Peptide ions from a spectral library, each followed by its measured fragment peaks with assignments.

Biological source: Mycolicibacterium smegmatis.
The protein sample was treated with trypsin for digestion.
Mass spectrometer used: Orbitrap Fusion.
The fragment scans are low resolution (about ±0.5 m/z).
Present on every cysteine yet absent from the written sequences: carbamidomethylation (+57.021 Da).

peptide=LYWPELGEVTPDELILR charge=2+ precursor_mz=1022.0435
129.2 25
130.2 15
136.1 25 immonium Y
147.2 14
157.1 12 y1-H2O
159.1 100 immonium W
169.1 16
170.0 13
171.1 11
175.1 27 y1
183.2 12
185.2 45
186.2 12
187.2 21
199.1 28
200.2 13
201.1 14
211.2 16
213.2 28
227.2 58
239.1 12
243.2 11
244.1 13
249.2 30 a2
261.2 21
272.2 19
277.2 21 b2
284.1 22
300.2 15
316.2 15
340.2 32
341.2 18
360.2 24
384.2 14
397.2 15
401.3 15 y3
413.1 23
429.2 14
455.2 11
484.3 11
498.3 14
514.4 20 y4
526.3 21
573.3 12
583.3 12
597.4 13
625.3 17
643.5 33 y5
774.6 11
791.1 21 y14++
855.5 49 y7
856.5 12 y7 isotope
884.1 16 y15++
912.5 14
936.6 13
956.6 49 y8
957.6 14 y8 isotope
1049.7 19
1050.7 13
1055.6 34 y9
1184.6 18 y10
1241.7 67 y11
1242.7 26 y11 isotope
1354.7 26 y12
Confidence: 99%

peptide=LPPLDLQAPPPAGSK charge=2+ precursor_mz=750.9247
129.1 33 y1-H2O
130.1 31
136.1 35
143.1 12
147.0 14 y1
157.1 17
158.1 13
159.0 24
173.1 18
175.2 25
183.1 53 a2
185.2 24
187.1 16
193.1 24 b2-H2O
199.3 12
201.1 14
211.2 23 b2
215.2 12
221.2 13
229.1 12
243.0 11
258.1 15
284.2 17
285.5 17
289.2 13
308.1 25 b3
314.2 12
316.1 11
377.3 17
405.4 15
423.3 37
459.3 14 y5
464.4 12
497.3 14
500.5 16
525.2 14
536.5 11
537.3 12
556.3 23 y6
580.5 14
635.3 11
636.5 11
638.4 12
653.4 100 y7
679.5 14
694.5 99 y14++
695.2 17
724.5 30 y8
728.2 19
735.3 26
742.1 12 precursor-H2O++
780.5 11
798.0 13
811.5 12
817.5 12
834.5 13 y9-H2O
852.4 18 y9
873.6 12
885.9 11
930.5 13
965.6 15 y10
1076.2 15
1080.6 16 y11
1290.7 29 y13
Confidence: 99%